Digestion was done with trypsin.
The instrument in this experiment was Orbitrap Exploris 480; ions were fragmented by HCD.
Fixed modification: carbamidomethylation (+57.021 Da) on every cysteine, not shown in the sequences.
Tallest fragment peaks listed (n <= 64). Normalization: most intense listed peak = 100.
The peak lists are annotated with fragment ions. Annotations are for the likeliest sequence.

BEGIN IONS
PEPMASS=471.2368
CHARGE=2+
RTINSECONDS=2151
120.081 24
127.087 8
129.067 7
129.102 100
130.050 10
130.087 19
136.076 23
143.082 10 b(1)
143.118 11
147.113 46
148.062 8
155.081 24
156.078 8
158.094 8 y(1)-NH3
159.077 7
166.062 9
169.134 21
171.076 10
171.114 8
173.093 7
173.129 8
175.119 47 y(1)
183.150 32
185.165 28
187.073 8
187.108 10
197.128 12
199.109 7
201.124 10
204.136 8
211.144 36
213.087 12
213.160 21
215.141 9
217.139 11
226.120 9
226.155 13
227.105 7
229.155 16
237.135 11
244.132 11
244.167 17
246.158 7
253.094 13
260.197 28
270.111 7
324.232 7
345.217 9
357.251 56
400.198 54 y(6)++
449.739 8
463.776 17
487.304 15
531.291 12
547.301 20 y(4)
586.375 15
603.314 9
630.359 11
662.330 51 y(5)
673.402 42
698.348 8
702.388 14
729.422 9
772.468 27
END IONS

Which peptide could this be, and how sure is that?
(carb)-VHDMIQR
Confidence in the match: strong
Also possible: none

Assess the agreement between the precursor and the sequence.
The theoretical m/z is 471.2347, which gives an error of +4.4 ppm.